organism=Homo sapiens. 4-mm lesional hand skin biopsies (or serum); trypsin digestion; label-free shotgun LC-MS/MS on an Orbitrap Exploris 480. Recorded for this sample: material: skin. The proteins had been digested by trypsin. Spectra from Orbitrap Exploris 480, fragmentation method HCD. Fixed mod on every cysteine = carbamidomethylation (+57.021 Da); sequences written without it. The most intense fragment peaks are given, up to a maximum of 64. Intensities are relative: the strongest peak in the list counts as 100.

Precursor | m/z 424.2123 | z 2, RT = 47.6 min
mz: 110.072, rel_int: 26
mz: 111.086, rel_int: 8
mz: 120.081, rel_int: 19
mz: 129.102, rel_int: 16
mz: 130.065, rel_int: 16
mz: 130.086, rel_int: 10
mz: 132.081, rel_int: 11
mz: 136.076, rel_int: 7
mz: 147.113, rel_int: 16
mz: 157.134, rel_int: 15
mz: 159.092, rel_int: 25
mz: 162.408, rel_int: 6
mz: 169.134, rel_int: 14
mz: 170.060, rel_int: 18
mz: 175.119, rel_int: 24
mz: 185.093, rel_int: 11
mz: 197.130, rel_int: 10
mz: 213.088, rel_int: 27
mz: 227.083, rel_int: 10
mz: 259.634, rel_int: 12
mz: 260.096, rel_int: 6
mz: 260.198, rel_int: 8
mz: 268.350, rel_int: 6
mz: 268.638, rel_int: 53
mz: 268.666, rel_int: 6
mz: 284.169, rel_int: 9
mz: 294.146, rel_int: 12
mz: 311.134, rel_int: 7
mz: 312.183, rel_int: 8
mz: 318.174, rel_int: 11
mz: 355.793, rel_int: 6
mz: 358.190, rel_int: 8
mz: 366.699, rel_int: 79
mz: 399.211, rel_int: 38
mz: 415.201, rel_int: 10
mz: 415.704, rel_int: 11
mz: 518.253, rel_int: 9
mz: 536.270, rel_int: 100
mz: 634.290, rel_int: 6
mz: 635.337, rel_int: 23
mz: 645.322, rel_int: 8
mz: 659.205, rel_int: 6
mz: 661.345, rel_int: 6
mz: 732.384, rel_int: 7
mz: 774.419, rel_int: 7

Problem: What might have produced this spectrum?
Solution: DPVHSHR - 99%

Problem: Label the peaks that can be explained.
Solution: {"110.072": "immonium H", "169.134": "internal PV-28", "175.119": "y1", "185.093": "a2", "197.130": "internal PV", "213.088": "b2", "259.634": "y4-18^2", "268.638": "y4^2", "294.146": "b3-18", "318.174": "y5^2", "358.190": "y6-17^2", "366.699": "y6^2", "399.211": "y3", "415.704": "precursor-17^2", "536.270": "y4", "635.337": "y5"}

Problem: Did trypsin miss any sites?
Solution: There are none.

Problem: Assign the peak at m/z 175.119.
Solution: m/z 175.119 = y1; the last residue (R), charge 1+.

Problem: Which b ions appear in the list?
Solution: b2.